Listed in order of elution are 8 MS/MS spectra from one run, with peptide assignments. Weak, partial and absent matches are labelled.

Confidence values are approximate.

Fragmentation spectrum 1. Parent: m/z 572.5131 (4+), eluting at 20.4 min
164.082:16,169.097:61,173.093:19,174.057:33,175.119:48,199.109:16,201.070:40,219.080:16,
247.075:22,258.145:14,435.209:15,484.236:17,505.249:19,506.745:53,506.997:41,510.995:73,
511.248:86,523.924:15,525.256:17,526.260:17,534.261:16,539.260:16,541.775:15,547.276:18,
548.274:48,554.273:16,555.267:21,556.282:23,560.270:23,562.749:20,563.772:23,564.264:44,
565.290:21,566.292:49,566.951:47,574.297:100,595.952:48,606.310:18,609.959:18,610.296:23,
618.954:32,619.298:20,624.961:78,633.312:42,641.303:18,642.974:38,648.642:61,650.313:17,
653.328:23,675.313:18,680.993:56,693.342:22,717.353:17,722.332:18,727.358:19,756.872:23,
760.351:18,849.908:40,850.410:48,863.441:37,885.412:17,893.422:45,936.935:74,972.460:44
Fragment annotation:
| m/z | ion |
|---|---|
| 219.080 | a_2 |
| 247.075 | b_2 |
| 510.995 | y_21(4+) |
| 511.248 | y_21(4+) isotope |
| 595.952 | y_18(3+) |
| 606.310 | y_6 |
| 624.961 | y_19(3+) |
| 641.303 | y_13-18(2+) |
| 648.642 | y_20(3+) |
| 650.313 | y_13(2+) |
| 680.993 | y_21(3+) |
| 756.872 | y_15(2+) |
| 849.908 | y_17(2+) |
| 850.410 | y_17(2+) isotope |
| 893.422 | y_18(2+) |
| 936.935 | y_19(2+) |
| 972.460 | y_20(2+) |
Top candidate: MDPASSGEGRPVSGHTDTTAS(fo)AK (unlikely, 15%) or MDPASSGEGRPVS(fo)GHTDTTASAK (unlikely, 5%) or MDPASSGEGRPVSGHTDT(fo)TASAK (unlikely, 5%) or MDPASSGEGRPVSGHTDTT(fo)ASAK (unlikely, 5%)
Too few site-determining ions to place the modification firmly.

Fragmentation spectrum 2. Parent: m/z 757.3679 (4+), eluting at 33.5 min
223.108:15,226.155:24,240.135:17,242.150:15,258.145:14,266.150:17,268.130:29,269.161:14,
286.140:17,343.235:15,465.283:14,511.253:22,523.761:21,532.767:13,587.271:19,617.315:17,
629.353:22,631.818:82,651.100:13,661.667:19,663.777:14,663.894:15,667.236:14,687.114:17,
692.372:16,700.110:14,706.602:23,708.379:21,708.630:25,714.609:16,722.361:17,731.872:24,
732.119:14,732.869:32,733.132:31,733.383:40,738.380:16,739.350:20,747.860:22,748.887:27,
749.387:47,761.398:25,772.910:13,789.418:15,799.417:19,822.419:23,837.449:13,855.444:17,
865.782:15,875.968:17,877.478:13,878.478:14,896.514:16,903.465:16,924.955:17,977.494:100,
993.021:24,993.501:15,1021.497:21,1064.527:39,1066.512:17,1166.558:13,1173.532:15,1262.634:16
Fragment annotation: -
Top candidate: no reliable match

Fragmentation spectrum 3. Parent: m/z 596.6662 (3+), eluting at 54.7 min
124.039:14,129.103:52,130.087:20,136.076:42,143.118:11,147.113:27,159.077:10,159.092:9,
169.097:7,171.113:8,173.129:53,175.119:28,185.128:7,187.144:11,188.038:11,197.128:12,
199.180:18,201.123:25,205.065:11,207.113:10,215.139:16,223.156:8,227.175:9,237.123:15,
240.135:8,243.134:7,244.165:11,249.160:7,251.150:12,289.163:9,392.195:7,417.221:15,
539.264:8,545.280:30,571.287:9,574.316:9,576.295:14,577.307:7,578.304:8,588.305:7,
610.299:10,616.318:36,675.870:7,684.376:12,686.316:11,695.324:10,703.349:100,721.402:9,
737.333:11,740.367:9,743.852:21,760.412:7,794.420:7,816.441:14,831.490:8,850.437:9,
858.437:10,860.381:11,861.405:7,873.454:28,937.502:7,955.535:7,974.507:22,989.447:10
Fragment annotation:
| m/z | ion |
|---|---|
| 159.092 | imm W |
| 175.119 | y_1 |
| 240.135 | b_2-17 |
| 289.163 | y_2 |
| 417.221 | y_3 |
| 545.280 | y_4 |
| 571.287 | b_4-17 |
| 616.318 | y_5 |
| 684.376 | b_5-17 |
| 686.316 | y_6-17 |
| 703.349 | y_6 |
| 816.441 | y_7 |
| 873.454 | y_8 |
| 955.535 | b_8-17 |
| 974.507 | y_9 |
Top candidate: QKW(diox)LLLTGISAQQNR (probable, 90%)
Intensity explained: 34%

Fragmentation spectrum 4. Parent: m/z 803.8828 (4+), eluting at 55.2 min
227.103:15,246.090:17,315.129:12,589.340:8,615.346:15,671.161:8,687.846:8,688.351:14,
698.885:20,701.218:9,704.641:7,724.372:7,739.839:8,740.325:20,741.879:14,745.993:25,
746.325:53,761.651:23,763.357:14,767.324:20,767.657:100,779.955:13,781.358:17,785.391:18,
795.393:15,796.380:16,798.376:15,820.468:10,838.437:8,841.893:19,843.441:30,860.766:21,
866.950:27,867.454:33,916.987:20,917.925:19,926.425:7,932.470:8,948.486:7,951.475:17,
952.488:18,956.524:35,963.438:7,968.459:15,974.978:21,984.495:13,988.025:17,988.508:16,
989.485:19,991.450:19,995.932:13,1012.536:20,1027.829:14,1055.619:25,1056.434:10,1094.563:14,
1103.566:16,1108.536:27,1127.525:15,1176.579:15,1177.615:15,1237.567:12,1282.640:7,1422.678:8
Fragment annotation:
| m/z | ion |
|---|---|
| 246.090 | b_2 |
| 615.346 | y_5 |
| 698.885 | y_13(2+) |
| 843.441 | y_7 |
| 860.766 | y_23(3+) |
| 956.524 | y_8 |
| 989.485 | y_27(3+) |
| 1176.579 | y_21(2+) |
Top candidate: MNN(deam)GDVDLTSDRYSM(ox)VGGNLVINNPDKQK as its M+1 isotope (likely, 80%)

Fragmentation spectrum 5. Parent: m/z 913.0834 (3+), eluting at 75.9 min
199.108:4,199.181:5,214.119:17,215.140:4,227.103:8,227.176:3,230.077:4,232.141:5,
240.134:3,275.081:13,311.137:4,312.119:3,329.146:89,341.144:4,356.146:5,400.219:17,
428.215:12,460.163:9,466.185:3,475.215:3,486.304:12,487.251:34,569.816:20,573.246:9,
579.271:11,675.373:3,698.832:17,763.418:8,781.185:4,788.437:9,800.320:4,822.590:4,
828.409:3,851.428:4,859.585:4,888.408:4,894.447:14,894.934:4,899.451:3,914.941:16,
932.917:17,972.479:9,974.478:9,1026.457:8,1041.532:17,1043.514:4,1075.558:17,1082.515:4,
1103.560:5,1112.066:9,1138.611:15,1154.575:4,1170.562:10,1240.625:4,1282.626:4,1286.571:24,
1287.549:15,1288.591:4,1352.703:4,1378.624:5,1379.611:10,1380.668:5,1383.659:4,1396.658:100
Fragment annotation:
| m/z | ion |
|---|---|
| 275.081 | b_2 |
| 460.163 | b_4 |
| 487.251 | y_5 |
| 573.246 | b_5 |
| 888.408 | y_10 |
| 932.917 | y_18(2+) |
| 1082.515 | y_20(2+) |
| 1286.571 | y_13 |
Top candidate: NC(cam)GQILWPC(cam)AHLPWDAGTGDPGGEK as its M+1 isotope (probable, 90%)
Intensity explained: 16%

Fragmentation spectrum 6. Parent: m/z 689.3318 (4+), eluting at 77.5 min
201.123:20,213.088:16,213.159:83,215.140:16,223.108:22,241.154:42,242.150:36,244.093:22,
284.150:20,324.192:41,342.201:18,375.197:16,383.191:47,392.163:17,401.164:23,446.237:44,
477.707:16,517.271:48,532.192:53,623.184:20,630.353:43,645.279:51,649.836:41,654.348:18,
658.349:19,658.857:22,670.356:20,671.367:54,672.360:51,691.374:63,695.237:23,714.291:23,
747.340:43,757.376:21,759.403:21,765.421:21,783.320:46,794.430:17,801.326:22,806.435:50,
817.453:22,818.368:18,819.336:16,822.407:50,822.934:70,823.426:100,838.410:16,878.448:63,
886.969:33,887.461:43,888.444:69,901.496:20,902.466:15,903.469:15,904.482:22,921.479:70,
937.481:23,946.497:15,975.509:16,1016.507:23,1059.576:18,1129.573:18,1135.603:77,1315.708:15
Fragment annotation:
| m/z | ion |
|---|---|
| 401.164 | b_7-18(2+) |
| 532.192 | b_4 |
| 645.279 | b_5 |
| 649.836 | y_11-17(2+) |
| 658.349 | y_11(2+) |
| 714.291 | b_6-18 |
| 765.421 | y_13(2+) |
| 801.326 | b_7-18 |
| 817.453 | y_7 |
| 819.336 | b_7 |
| 822.934 | y_14(2+) |
| 878.448 | y_15-17(2+) |
| 886.969 | y_15(2+) |
| 946.497 | y_8 |
| 1059.576 | y_9 |
| 1315.708 | y_11 |
Top candidate: (fo)-HNHDLSSYQDTIQQLENELRGTK (unlikely, 35%)

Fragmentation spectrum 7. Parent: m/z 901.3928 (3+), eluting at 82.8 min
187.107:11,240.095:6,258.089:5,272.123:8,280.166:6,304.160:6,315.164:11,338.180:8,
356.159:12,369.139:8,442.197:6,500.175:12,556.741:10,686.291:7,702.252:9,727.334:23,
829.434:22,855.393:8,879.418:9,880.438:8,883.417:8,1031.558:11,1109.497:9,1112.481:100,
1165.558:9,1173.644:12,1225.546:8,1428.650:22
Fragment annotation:
| m/z | ion |
|---|---|
| 187.107 | b_2 |
| 258.089 | int. PC(cam) |
| 315.164 | b_3 |
| 338.180 | y_2 |
| 556.741 | y_8(2+) |
| 727.334 | y_5 |
| 855.393 | y_6 |
| 1112.481 | y_8 |
Top candidate: SVQPGEVC(cam)C(cam)WLC(cam)IPC(cam)QPYEYR as its M+1 isotope (probable, 90%)
Intensity explained: 47%

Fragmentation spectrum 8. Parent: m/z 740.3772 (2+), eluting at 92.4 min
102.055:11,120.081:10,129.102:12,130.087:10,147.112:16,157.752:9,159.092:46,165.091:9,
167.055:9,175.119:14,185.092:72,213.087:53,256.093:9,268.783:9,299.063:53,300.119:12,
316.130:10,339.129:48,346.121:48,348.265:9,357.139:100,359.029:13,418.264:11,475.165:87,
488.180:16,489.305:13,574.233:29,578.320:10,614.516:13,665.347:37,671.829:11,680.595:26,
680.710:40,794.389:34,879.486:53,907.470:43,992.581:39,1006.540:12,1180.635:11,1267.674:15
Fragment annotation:
| m/z | ion |
|---|---|
| 129.102 | y_1-18 |
| 130.087 | y_1-17 |
| 147.112 | y_1 |
| 185.092 | a_2 |
| 213.087 | b_2 |
| 300.119 | b_3 |
| 339.129 | b_4-18 |
| 357.139 | b_4 |
| 418.264 | y_4 |
| 488.180 | b_5 |
| 489.305 | y_5 |
| 879.486 | y_8 |
| 992.581 | y_9 |
| 1180.635 | y_11 |
| 1267.674 | y_12 |
Top candidate: (+26)-DASGMLYNLASAIK (probable, 85%)
Intensity explained: 45%

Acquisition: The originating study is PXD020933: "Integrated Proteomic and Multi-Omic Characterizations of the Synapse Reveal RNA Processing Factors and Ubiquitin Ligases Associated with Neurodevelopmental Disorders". Species in the dataset: Homo sapiens and Mus musculus. Conditions of this sample: strain: hiPSC-derived induced neurons; material: induced neurons; time: 3 weeks; extract: postsynaptic density fraction. Digestion of the proteins employed trypsin. Fragmentation was carried out by HCD, with Q Exactive as the instrument.